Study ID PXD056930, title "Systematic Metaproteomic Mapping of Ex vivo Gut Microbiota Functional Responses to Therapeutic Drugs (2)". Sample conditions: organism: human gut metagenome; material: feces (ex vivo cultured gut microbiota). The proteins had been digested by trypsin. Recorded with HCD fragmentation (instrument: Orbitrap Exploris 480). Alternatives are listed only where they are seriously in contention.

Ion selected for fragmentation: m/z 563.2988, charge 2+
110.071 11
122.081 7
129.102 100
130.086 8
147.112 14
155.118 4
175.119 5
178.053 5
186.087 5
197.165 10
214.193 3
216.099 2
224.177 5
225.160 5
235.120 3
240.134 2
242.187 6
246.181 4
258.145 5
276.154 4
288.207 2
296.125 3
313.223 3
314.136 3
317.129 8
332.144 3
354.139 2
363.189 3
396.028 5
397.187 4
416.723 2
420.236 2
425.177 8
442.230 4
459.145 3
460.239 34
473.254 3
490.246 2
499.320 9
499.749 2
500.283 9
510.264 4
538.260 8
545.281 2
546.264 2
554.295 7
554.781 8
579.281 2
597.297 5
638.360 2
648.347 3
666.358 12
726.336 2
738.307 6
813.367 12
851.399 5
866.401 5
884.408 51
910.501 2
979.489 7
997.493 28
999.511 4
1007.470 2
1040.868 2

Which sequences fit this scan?
KLASEHPSEK
Chance of being right: 99%

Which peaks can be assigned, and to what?
imm. H = 110.071, y1-H2O = 129.102, y1-NH3 = 130.086, y1 = 147.112, a2 = 214.193, b2-H2O = 224.177, b2-NH3 = 225.160, internal HP = 235.120, b2 = 242.187, y2-H2O = 258.145, y2 = 276.154, internal PSE-H2O = 296.125, b3 = 313.223, internal PSE = 314.136, internal SEH = 354.139, y3 = 363.189, b8-H2O++ = 416.723, internal ASEH = 425.177, y4-H2O = 442.230, y4 = 460.239, b9++ = 490.246, prec-H2O++ = 554.295, prec-NH3++ = 554.781, y5-H2O = 579.281, y5 = 597.297, a6 = 638.360, b6-H2O = 648.347, b6 = 666.358, y6 = 726.336, y7 = 813.367, y8-H2O = 866.401, y8 = 884.408, b9 = 979.489, y9 = 997.493

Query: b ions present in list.
b2, b3, b6 and b9.

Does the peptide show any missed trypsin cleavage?
The peptide has 1, after K1.